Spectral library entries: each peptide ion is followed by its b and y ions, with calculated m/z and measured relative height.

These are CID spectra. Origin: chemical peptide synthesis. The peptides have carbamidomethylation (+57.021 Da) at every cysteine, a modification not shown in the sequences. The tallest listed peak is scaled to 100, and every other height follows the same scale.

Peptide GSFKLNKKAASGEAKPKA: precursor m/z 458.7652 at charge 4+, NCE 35
145.061; 3 "b2"
158.105; 1 "y3 2+"
172.116; 1 "y5 3+"
215.131; 1 "y6 3+"
218.150; 3 "y2"
222.152; 2 "y4 2+"
234.138; 1 "y7 3+"
257.671; 58 "y5 2+"
259.154; 3 "b7 3+"
263.148; 1 "y8 3+"
267.158; 1 "b5 2+"
292.129; 2 "b3"
301.852; 1 "b8 3+"
310.507; 1 "y10 3+"
315.203; 37 "y3"
322.192; 2 "y6 2+"
324.179; 4 "b6 2+"
325.531; 2 "b9 3+"
350.703; 5 "y7 2+"
353.205; 23 "y11 3+"
378.221; 4 "b11 3+"
388.227; 4 "b7 2+"
394.219; 16 "y8 2+"
397.228; 1 "b12 3+"
420.224; 3 "b4"
429.738; 28 "y9 2+"
433.917; 15 "y13 3+"
440.242; 57 "b13 3+"
443.298; 50 "y4"
452.274; 11 "b8 2+"
465.256; 13 "y10 2+"
471.612; 7 "y14 3+"
487.793; 8 "b9 2+"
514.310; 40 "y15 3+"
514.335; 40 "y5"
523.311; 10 "b10 2+"
529.304; 30 "y11 2+"
533.308; 17 "b5"
563.333; 41 "y16 3+"
566.827; 11 "b11 2+"
581.669; 62 "b17 3+"
592.344; 2 "y17 3+"
593.351; 5 "y12 2+"
595.338; 14 "b12 2+"
643.377; 7 "y6"
647.351; 7 "b6"
650.373; 1 "y13 2+"
659.859; 100 "b13 2+"
695.378; 18 "b14 2+"
700.399; 5 "y7"
706.915; 4 "y14 2+"
759.425; 5 "b15 2+"
775.446; 13 "b7"
787.431; 6 "y8"
844.496; 1 "y16 2+"
858.468; 2 "y9"
871.999; 1 "b17 2+"
903.541; 1 "b8"
929.505; 1 "y10"
974.578; 1 "b9"
1045.615; 1 "b10"
1132.647; 1 "b11"

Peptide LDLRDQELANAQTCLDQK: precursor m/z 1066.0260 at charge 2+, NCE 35
390.198; 1 "y3"
498.303; 1 "b4"
503.282; 1 "y4"
539.253; 1 "y9 2+"
574.772; 1 "y10 2+"
613.330; 4 "b5"
631.314; 1 "y11 2+"
663.313; 2 "y5"
684.349; 1 "b12 2+"
695.835; 1 "y12 2+"
741.389; 1 "b6"
764.361; 5 "y6"
814.888; 1 "b14 2+"
817.378; 1 "y14 2+"
870.432; 5 "b7"
871.431; 1 "b15 2+"
892.419; 2 "y7"
895.429; 1 "y15 2+"
928.944; 1 "b16 2+"
951.971; 100 "y16 2+"
963.456; 4 "y8"
983.516; 6 "b8"
992.973; 1 "b17 2+"
1009.484; 1 "y17 2+"
1054.553; 4 "b9"
1077.499; 3 "y9"
1148.536; 4 "y10"
1168.596; 5 "b10"
1239.633; 4 "b11"
1261.620; 4 "y11"
1367.691; 6 "b12"
1390.663; 1 "y12"
1468.739; 2 "b13"
1518.722; 3 "y13"
1628.770; 8 "b14"
1633.749; 1 "y14"
1741.854; 2 "b15"
1856.881; 17 "b16"
1984.939; 1 "b17"

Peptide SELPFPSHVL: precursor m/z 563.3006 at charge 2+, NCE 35
217.082; 31 "b2"
231.170; 1 "y2"
330.166; 33 "b3"
350.195; 1 "y6 2+"
368.229; 2 "y3"
398.721; 20 "y7 2+"
427.219; 4 "b4"
448.219; 1 "b8 2+"
455.261; 45 "y4"
455.263; 45 "y8 2+"
497.753; 20 "b9 2+"
519.785; 5 "y9 2+"
552.314; 28 "y5"
574.287; 10 "b5"
671.340; 2 "b6"
699.382; 4 "y6"
758.372; 1 "b7"
796.435; 100 "y7"
895.431; 1 "b8"
909.519; 7 "y8"
994.499; 2 "b9"

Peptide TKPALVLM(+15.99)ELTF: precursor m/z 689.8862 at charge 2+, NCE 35
230.150; 25 "b2"
267.134; 36 "y2"
327.203; 1 "b3"
362.242; 2 "b7 2+"
380.218; 4 "y3"
398.240; 4 "b4"
500.281; 6 "b9 2+"
509.261; 16 "y4"
511.324; 32 "b5"
556.823; 19 "b10 2+"
607.347; 93 "b11 2+"
610.392; 93 "b6"
639.362; 6 "y11 2+"
656.296; 23 "y5"
723.476; 36 "b7"
769.380; 60 "y6"
868.448; 26 "y7"
870.512; 22 "b8"
981.533; 11 "y8"
999.554; 15 "b9"
1052.570; 1 "y9"
1112.638; 92 "b10"
1149.622; 100 "y10"
1213.686; 11 "b11"
1277.717; 1 "y11"

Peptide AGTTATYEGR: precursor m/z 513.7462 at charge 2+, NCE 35
175.119; 2 "y1"
230.114; 9 "b3"
232.140; 13 "y2"
313.151; 20 "y5 2+"
331.161; 7 "b4"
348.669; 2 "y6 2+"
361.183; 17 "y3"
399.193; 3 "y7 2+"
402.198; 28 "b5"
449.717; 38 "y8 2+"
478.228; 5 "y9 2+"
503.246; 9 "b6"
524.246; 38 "y4"
625.294; 100 "y5"
666.309; 4 "b7"
696.331; 46 "y6"
795.352; 5 "b8"
797.379; 21 "y7"
852.373; 2 "b9"
898.427; 2 "y8"
955.448; 1 "y9"

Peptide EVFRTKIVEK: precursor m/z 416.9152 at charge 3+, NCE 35
147.113; 32 "y1"
229.118; 10 "b2"
244.658; 25 "y4 2+"
276.155; 7 "y2"
308.705; 4 "y5 2+"
359.229; 5 "y6 2+"
375.224; 26 "y3"
376.187; 16 "b3"
381.219; 2 "b6 2+"
437.279; 7 "y7 2+"
437.761; 15 "b7 2+"
487.295; 4 "b8 2+"
488.308; 60 "y4"
510.814; 92 "y8 2+"
532.288; 3 "b4"
551.816; 100 "b9 2+"
616.403; 12 "y5"
633.336; 1 "b5"
717.451; 3 "y6"
761.430; 4 "b6"
873.552; 2 "y7"
874.515; 6 "b7"

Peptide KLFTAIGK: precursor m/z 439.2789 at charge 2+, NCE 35
147.113; 3 "y1"
194.631; 1 "y4 2+"
204.134; 11 "y2"
242.186; 7 "b2"
245.155; 1 "y5 2+"
281.173; 1 "b5 2+"
317.218; 5 "y3"
318.689; 2 "y6 2+"
337.715; 1 "b6 2+"
366.226; 2 "b7 2+"
375.231; 2 "y7 2+"
388.255; 5 "y4"
389.255; 5 "b3"
489.303; 13 "y5"
490.302; 6 "b4"
561.340; 4 "b5"
636.372; 96 "y6"
674.424; 13 "b6"
731.445; 9 "b7"
749.456; 100 "y7"